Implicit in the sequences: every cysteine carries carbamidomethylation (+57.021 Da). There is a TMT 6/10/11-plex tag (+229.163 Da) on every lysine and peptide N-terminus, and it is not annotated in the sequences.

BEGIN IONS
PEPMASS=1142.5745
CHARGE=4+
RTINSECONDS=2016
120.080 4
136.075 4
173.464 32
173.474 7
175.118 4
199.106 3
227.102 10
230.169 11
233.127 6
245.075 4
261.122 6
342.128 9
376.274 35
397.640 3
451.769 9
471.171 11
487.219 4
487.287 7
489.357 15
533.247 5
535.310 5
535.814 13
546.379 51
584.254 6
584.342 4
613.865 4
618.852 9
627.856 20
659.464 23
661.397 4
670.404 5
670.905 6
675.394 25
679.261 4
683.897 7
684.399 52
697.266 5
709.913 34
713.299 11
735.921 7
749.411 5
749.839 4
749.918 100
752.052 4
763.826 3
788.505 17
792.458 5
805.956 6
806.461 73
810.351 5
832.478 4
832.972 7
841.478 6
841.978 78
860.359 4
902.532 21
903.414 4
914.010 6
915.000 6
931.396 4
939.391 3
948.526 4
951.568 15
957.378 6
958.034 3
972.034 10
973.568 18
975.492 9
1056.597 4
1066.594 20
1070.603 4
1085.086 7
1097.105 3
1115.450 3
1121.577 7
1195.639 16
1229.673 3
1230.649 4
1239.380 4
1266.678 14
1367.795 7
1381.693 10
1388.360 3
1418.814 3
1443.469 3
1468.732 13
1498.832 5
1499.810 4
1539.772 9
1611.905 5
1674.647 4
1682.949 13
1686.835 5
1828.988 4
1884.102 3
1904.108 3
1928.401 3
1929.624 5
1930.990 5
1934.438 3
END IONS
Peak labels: [(376.274, "y1"), (489.357, "y2"), (546.379, "y3"), (659.464, "y4"), (788.505, "y5"), (951.568, "y6"), (1066.594, "y7"), (1195.639, "y8"), (1266.678, "y9"), (1381.693, "y10"), (1468.732, "y11"), (1539.772, "y12"), (1686.835, "y13"), (902.532, "b4"), (451.769, "b4 2+"), (973.568, "b5"), (487.287, "b5 2+"), (535.814, "b6 2+"), (584.342, "b7 2+"), (627.856, "b8 2+"), (1367.795, "b9"), (684.399, "b9 2+"), (1498.832, "b10"), (749.918, "b10 2+"), (1611.905, "b11"), (806.461, "b11 2+"), (1682.949, "b12"), (841.978, "b12 2+"), (972.034, "b14 2+"), (1085.086, "b16 2+"), (618.852, "b8-H2O 2+"), (675.394, "b9-H2O 2+"), (832.972, "b12-H2O 2+"), (199.106, "internal PE-CO"), (227.102, "internal PE"), (233.127, "internal PY-CO"), (245.075, "internal ED"), (261.122, "internal PY"), (342.128, "internal PED"), (471.171, "internal EPED"), (487.219, "internal PYPE"), (584.254, "internal PEDEL"), (697.266, "internal PEPEDE"), (713.299, "internal PEDELE"), (120.080, "F immonium"), (136.075, "Y immonium"), (230.169, "whole tag")]
Assignment: KAEDAPPSIMLAPYPEPEDELEFASDAEDYELGLK (very high)
Modifications: only the fixed ones | Formula: C197[13C]12H319N40[15N]3O68S | Calculated mass: 4566.2860 Da | Precursor mass error: -3.7 ppm | Backbone bonds with an ion: 24 of 34 | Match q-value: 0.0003 | Source protein: Valine--tRNA ligase, mitochondrial (CTHT_0011860, G0S102) | Residues: 842-876 | Neutral mass: 4566.269 Da | Order taken from the database: K1-D4, P13-Y14, P15-E16, P17-E22

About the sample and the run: In terms of species, the sample is from Thermochaetoides thermophila. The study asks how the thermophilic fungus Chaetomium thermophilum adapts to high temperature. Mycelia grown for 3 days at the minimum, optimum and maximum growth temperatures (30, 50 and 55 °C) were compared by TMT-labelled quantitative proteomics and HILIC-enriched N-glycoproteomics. Sample details: strain: CGMCC 3.17990; material: mycelium; medium: CCM medium; time: 3 days growth; temperature: 30, 50 and 55 °C mixed in one TMT set; fraction: 6. The peptides result from digestion with trypsin. Mass spectrometer Q Exactive Plus, fragmentation HCD.